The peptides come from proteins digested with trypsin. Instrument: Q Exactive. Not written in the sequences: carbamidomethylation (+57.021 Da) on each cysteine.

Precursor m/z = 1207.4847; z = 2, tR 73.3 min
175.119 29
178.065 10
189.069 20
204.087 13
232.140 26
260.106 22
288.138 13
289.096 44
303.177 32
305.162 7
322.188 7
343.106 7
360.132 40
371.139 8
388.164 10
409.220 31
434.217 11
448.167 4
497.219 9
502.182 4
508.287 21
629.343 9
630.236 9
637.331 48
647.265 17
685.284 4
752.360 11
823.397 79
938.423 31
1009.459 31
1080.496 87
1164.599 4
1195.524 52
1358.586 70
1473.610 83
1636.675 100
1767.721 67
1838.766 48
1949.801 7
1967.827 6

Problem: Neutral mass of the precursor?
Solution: The m/z less the proton mass (1.00728), all multiplied by 2, is 2412.955 Da.

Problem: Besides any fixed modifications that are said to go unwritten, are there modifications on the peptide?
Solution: None to report.

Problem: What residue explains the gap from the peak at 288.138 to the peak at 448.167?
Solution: Here the gap is 160.029, a match for cysteine (C) with carbamidomethylation with its residue mass of 160.031.

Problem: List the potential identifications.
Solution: GMVCQAMYDYDAADADEVSFR
Conf.: probable, 90%

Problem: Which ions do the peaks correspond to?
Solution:
175.119	y1
189.069	b2
260.106	internal VC
288.138	b3
289.096	internal CQ
305.162	y2-17
322.188	y2
360.132	internal CQA
388.164	internal VCQ
409.220	y3
448.167	b4
508.287	y4
630.236	b6-17
637.331	y5
647.265	b6
752.360	y6
823.397	y7
938.423	y8
1009.459	y9
1080.496	y10
1195.524	y11
1358.586	y12
1473.610	y13
1636.675	y14
1767.721	y15
1838.766	y16
1949.801	y17-17

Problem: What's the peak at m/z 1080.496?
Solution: The peak at m/z 1080.496 is y10: the last 10 residues (AADADEVSFR), charge 1+.

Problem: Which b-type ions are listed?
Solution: b2, b3, b4 and b6.

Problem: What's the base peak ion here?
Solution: What appears at m/z 1636.675 is y14, namely the last 14 residues (YDYDAADADEVSFR), charge 1+.